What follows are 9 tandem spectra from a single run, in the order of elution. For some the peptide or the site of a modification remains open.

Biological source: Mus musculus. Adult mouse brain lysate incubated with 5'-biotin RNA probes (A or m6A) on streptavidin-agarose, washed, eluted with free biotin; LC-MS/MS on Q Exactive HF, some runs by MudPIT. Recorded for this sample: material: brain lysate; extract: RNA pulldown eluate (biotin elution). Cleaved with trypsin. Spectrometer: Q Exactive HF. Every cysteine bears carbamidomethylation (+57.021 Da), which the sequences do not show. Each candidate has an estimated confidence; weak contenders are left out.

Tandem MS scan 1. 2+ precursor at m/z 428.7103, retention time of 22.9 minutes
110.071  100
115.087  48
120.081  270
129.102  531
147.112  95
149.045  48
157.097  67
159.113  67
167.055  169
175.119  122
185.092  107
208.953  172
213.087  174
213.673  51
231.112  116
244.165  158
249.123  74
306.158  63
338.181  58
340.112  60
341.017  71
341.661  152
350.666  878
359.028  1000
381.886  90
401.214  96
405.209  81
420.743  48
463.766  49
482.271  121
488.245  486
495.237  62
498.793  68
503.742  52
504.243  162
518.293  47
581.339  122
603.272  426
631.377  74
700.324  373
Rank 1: GVPDSPER [0.99]
Labelled peaks: a2 at 129.102 | b2 at 157.097 | y1 at 175.119 | int. SP at 185.092 | int. PD at 213.087 | y6-H2O 2+ at 341.661 | y6 2+ at 350.666 | y3 at 401.214 | y4 at 488.245 | y5 at 603.272 | y6 at 700.324

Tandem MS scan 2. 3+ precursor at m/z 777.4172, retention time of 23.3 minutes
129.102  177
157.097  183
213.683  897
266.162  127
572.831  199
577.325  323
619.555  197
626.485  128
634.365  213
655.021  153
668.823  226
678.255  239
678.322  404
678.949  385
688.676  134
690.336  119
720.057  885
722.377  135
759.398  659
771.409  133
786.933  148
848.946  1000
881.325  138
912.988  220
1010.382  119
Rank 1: TAPVHKPAAPSEEKKPETAVSR [0.60] or something else [0.40]
Labelled peaks: b6 at 634.365 | y20 3+ at 720.057 | b14 2+ at 722.377 | y7 at 759.398 | parent-H2O 3+ at 771.409 | y16 2+ at 848.946 | y17 2+ at 912.988

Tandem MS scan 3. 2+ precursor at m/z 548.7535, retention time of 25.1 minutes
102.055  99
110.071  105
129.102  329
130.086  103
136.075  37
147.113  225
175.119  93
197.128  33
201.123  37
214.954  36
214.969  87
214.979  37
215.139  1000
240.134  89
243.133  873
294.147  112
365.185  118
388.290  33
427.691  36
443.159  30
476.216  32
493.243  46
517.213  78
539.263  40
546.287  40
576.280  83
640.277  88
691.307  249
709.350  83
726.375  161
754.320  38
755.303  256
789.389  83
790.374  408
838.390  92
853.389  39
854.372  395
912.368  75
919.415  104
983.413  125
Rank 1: IELCAM[Oxidation]SEK [0.90]
Labelled peaks: immonium E at 102.055 | y1-H2O at 129.102 | y1-NH3 at 130.086 | y1 at 147.113 | a2 at 215.139 | b2 at 243.133 | y7 2+ at 427.691 | y7-CH4SO at 790.374 | y7 at 854.372 | y8-CH4SO at 919.415 | y8 at 983.413

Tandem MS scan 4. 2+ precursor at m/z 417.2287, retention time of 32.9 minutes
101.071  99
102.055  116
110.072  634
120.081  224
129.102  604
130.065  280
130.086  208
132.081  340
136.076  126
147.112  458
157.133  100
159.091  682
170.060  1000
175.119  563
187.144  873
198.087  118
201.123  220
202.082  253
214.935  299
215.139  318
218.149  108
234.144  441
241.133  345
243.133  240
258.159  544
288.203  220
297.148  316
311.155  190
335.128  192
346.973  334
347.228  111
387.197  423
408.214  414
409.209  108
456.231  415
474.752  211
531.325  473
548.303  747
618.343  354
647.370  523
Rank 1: WVSNISK [0.98]
Labelled peaks: y1-H2O at 129.102 | y1-NH3 at 130.086 | y1 at 147.112 | immonium W at 159.091 | y2 at 234.144 | a2 at 258.159 | y3 at 347.228 | y5 at 548.303 | y6 at 647.370

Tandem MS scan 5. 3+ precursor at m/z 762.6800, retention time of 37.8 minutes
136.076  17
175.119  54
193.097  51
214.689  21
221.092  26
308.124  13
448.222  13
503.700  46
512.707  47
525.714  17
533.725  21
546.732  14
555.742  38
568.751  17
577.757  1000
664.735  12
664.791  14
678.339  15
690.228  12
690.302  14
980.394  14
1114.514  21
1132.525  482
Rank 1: YGSIVDDERLSAEEM[Oxidation]DERR [0.25] or M[Oxidation]RVESSQEANAEVM[Oxidation]REMTR [0.10] or M[Oxidation]RVESSQEANAEVMREM[Oxidation]TR [0.10] or MRVESSQEANAEVM[Oxidation]REM[Oxidation]TR [0.05] or something else [0.50]
Labelled peaks, taking the likeliest candidate: immonium Y at 136.076 | y1 at 175.119 | a2 at 193.097 | b2 at 221.092 | b3 at 308.124 | y7 at 980.394

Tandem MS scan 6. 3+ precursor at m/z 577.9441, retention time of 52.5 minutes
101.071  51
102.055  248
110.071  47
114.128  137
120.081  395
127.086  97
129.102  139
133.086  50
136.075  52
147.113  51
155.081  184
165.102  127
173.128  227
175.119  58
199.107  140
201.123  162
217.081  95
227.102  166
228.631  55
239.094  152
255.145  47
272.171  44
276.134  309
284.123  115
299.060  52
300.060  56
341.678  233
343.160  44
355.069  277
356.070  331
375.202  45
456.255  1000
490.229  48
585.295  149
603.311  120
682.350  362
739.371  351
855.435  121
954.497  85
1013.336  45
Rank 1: FQVDISSSEGPEPSPR [0.99]
Labelled peaks: immonium Q at 101.071 | immonium E at 102.055 | immonium F at 120.081 | int. GP-CO at 127.086 | int. GP at 155.081 | int. IS-CO at 173.128 | y1 at 175.119 | int. PE-CO at 199.107 | int. IS at 201.123 | int. SE at 217.081 | int. PE at 227.102 | y4 2+ at 228.631 | y2-NH3 at 255.145 | y2 at 272.171 | b2 at 276.134 | int. EGP at 284.123 | y6 2+ at 341.678 | int. QVD at 343.160 | b3 at 375.202 | y4 at 456.255 | b4 at 490.229 | y5 at 585.295 | b5 at 603.311 | y6 at 682.350 | y7 at 739.371

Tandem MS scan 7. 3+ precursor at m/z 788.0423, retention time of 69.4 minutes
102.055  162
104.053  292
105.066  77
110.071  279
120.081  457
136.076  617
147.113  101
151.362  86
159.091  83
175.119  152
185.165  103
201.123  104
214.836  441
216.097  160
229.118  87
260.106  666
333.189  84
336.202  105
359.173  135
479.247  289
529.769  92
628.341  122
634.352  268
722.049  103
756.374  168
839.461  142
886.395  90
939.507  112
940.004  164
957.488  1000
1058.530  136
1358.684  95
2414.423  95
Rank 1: MQVPTAEEMSSLTPESSPELAK [0.90]
Labelled peaks: immonium E at 102.055 | immonium M at 104.053 | y1 at 147.113 | y2-NH3 at 201.123 | b2 at 260.106 | b3 at 359.173 | y9 2+ at 479.247 | y10 2+ at 529.769 | b8 at 886.395 | y9 at 957.488 | y10 at 1058.530

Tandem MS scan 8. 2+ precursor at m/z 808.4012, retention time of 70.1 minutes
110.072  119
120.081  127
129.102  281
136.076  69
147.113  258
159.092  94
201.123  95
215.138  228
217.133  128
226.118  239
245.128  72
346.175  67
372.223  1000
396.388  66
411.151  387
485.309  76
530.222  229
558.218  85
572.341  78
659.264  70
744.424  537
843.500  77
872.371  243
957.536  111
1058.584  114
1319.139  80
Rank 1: [Gln->pyro-Glu]-QSDPFTNVTASLPQK [0.99]
Labelled peaks: immonium F at 120.081 | y1-H2O at 129.102 | y1 at 147.113 | int. VT at 201.123 | int. PF-CO at 217.133 | int. PQ at 226.118 | int. PF at 245.128 | int. PFT at 346.175 | y3 at 372.223 | b4 at 411.151 | y4 at 485.309 | a5 at 530.222 | b5 at 558.218 | y5 at 572.341 | b6 at 659.264 | y7 at 744.424 | y8 at 843.500 | b8 at 872.371 | y9 at 957.536 | y10 at 1058.584

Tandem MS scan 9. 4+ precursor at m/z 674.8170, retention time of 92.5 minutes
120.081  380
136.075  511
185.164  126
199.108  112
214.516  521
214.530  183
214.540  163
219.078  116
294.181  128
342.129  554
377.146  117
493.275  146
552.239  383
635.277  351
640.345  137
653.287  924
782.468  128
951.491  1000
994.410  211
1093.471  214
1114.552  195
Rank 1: HGEEVTPEDVLSAAM[Oxidation]YPDVFAQFK [0.90]
Labelled peaks: immonium F at 120.081 | immonium Y at 136.075 | int. TP at 199.108 | int. AM[Oxidation] at 219.078 | y2 at 294.181 | int. PED at 342.129 | int. SAAM[Oxidation] at 377.146 | y4 at 493.275 | b5 at 552.239 | b6-H2O at 635.277 | y5 at 640.345 | b6 at 653.287 | y8 at 951.491 | b9 at 994.410 | b10 at 1093.471 | y9 at 1114.552